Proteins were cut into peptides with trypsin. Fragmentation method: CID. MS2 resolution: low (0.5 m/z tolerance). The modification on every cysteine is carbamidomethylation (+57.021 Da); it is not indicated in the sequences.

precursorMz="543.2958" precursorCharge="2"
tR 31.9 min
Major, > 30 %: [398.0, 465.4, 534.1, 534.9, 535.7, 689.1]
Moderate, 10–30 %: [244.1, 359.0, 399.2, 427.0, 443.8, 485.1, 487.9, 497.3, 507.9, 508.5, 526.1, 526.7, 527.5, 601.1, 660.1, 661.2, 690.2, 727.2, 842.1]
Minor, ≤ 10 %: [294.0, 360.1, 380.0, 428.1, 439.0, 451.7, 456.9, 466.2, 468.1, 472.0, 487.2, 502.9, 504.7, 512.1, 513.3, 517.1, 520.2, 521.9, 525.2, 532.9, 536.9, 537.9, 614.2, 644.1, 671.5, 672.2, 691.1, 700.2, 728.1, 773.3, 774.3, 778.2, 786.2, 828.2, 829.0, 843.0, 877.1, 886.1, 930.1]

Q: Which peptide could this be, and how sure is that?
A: GVTQVEIDPK, near certain, 99%

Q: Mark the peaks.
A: 244.1 y2, 359.0 y3, 360.1 y3 isotope, 465.4 y8++, 468.1 b5-NH3, 472.0 y4, 485.1 b5, 534.1 precursor-H2O++, 601.1 y5, 614.2 b6, 700.2 y6, 727.2 b7, 728.1 b7 isotope, 828.2 y7

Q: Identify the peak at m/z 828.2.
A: The peak at m/z 828.2 comes from y7, that is, the last 7 residues (QVEIDPK), charge 1+.